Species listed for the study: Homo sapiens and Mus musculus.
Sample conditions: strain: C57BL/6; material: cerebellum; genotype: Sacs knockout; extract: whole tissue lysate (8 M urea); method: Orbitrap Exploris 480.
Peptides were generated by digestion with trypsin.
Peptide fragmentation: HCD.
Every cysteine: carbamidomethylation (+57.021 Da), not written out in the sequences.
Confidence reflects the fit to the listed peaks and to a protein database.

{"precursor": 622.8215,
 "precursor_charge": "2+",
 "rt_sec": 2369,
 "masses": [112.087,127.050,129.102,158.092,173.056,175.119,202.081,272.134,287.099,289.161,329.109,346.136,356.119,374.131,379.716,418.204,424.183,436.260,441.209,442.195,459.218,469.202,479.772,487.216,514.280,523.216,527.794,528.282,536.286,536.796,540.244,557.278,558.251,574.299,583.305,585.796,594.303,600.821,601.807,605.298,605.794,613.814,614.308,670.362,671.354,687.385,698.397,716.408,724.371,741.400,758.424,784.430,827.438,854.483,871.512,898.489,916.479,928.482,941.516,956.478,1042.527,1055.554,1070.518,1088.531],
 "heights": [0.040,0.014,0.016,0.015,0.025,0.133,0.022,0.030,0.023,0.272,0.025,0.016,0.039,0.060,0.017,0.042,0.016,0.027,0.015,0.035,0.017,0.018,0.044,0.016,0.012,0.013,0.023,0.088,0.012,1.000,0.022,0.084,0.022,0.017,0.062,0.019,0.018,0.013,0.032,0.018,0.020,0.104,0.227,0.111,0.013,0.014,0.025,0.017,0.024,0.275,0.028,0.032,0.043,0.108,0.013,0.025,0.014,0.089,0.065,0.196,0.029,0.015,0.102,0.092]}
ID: GDNSLAIRENR - secure
Mods: none
Chemical formula: C49H85N19O19
Precursor error: +1.2 ppm
Explained intensity: 87%
From protein: Aspartate aminotransferase, cytoplasmic (Got1, P05201)
Location: 90-100
Protein's organism: Mus musculus
Measured neutral mass: 1243.628 Da
Specificity: one end was not made by the enzyme
Order taken from the database: none
Interpreted peaks: [(536.796, "y9²⁺"), (741.400, "y6-NH3"), (289.161, "y2"), (614.308, "precursor-NH3²⁺"), (956.478, "b9"), (175.119, "y1"), (670.362, "y5-NH3"), (854.483, "y7-NH3"), (613.814, "precursor-H2O²⁺"), (1070.518, "b10"), (928.482, "a9"), (528.282, "y9-NH3²⁺"), (557.278, "y4-NH3"), (941.516, "y8-NH3"), (374.131, "b4"), (479.772, "y8²⁺"), (827.438, "b8"), (418.204, "y3"), (112.087, "immonium R-NH3"), (356.119, "b4-H2O"), (272.134, "y2-NH3"), (1042.527, "a10"), (758.424, "y6"), (436.260, "y7²⁺"), (173.056, "b2"), (287.099, "b3"), (527.794, "y9-H2O²⁺"), (540.244, "b6-H2O"), (202.081, "internal-NS"), (558.251, "b6"), (585.796, "y10-NH3²⁺"), (469.202, "b5-H2O"), (594.303, "y10²⁺"), (379.716, "y6²⁺"), (459.218, "a5"), (574.299, "y4"), (487.216, "b5"), (346.136, "a4"), (1055.554, "y9-NH3"), (158.092, "y1-NH3"), (687.385, "y5"), (871.512, "y7")]